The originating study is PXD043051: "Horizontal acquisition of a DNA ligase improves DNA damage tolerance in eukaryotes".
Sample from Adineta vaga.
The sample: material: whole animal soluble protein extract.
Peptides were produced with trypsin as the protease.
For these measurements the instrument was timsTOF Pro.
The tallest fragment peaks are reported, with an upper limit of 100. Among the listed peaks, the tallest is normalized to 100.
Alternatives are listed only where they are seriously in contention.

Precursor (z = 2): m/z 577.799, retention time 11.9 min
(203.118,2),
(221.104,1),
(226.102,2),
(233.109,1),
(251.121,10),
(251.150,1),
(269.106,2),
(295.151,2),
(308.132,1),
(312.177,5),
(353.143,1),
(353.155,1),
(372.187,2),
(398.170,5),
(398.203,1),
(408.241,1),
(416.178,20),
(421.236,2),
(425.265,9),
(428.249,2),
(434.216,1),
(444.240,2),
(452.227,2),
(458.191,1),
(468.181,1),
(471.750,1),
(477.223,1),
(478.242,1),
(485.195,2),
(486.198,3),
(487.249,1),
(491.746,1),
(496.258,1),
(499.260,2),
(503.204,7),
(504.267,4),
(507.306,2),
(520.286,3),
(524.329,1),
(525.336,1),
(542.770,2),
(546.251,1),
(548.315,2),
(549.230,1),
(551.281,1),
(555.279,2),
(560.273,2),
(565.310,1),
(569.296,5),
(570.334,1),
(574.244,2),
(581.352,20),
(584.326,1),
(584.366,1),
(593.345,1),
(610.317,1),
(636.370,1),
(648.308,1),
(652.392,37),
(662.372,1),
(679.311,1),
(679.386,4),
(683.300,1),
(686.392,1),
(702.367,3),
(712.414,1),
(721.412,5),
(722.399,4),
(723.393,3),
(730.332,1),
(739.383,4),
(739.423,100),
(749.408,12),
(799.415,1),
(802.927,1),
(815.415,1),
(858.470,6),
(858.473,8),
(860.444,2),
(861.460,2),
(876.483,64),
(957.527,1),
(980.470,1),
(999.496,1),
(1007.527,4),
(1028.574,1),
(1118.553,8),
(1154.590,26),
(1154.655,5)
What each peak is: 312.18 y2, 425.27 y3, 524.33 y4, 581.35 y5, 652.39 y6, 739.42 y7, 876.48 y8, 1007.53 y9, 504.27 y9 2+, 416.18 b3, 503.20 b4, 574.24 b5, 730.33 b7, 980.47 b9, 295.15 y2-NH3, 408.24 y3-NH3, 507.31 y4-NH3, 721.41 y7-H2O, 722.40 y7-NH3, 858.47 y8-H2O, 398.17 b3-H2O, 485.20 b4-H2O, 251.12 a2, 546.25 a5, 1154.59 parent, 251.15 int(IH), 269.11 int(MH), 353.16 int(HSAG)
Possible peptides: {"FMHSAGVIHR": "high, 99%"}
Modifications: none
Chemical formula: C51H79N17O12S
Monoisotopic mass: 1153.5815 Da
Share of listed intensity explained: 73%
Backbone bonds with an ion: 9 of 9
Order taken from the database: none